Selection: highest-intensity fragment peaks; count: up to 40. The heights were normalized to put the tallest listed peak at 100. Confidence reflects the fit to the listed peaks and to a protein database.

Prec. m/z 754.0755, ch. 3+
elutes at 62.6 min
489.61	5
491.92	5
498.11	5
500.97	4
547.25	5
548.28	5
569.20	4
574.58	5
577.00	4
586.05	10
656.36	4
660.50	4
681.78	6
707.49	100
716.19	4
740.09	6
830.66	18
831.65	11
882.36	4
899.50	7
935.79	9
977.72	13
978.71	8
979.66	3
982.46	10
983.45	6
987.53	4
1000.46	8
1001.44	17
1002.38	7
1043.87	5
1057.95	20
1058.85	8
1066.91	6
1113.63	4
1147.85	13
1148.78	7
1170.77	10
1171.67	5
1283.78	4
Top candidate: (+26)-DRAEASNETIGLFGLLRMLK
Confidence: likely, 70%
Alternative assignments: none
Observed mass: 2259.205 Da
Assignments:
547.25 y(4)
660.50 y(5)
830.66 y(7)
977.72 y(8)
489.61 y(8)^2+
1147.85 y(10)
574.58 y(10)^2+
681.78 y(12)^2+
569.20 b(5)
656.36 b(6)
899.50 b(8)
1000.46 b(9)
500.97 b(9)^2+
1113.63 b(10)
1170.77 b(11)
586.05 b(11)^2+
1283.78 b(12)
716.19 b(13)^2+
935.79 b(17)^2+
1001.44 b(18)^2+
1057.95 b(19)^2+
577.00 b(11)-H2O^2+
982.46 y(18)^2+ or b(9)-H2O
831.65 y(7) 13C
978.71 y(8) 13C
1148.78 y(10) 13C
1171.67 b(11) 13C

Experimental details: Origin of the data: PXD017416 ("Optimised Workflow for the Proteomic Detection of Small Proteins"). Sampled organism(s): Bacillus subtilis subsp. subtilis str. 168. Experimental condition: strain: 168 trp+; material: cells (intracellular proteins); extract: Lys-C digest; method: LTQ Orbitrap Elite, CID. These are CID spectra. The fragment scans are low resolution (about ±0.5 m/z).